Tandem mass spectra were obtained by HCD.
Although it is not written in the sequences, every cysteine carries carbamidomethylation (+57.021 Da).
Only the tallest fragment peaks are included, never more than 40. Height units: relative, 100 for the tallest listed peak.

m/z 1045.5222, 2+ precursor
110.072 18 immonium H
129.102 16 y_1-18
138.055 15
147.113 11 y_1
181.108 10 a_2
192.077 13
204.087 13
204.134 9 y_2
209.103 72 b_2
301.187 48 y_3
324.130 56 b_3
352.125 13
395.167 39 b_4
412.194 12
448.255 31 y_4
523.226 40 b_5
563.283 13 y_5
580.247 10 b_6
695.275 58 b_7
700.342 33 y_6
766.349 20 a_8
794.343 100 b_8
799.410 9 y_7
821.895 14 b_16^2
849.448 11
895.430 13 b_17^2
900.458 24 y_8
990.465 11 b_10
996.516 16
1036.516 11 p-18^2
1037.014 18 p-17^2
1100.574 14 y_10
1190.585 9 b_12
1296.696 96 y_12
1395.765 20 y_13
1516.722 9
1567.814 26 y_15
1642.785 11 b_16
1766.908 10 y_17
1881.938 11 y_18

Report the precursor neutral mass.
Applying (m/z − 1.00728) × 2 yields 2089.030 Da.

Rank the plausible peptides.
AHDAQGDVPVTVTVHDFPGK [near certain, 99%]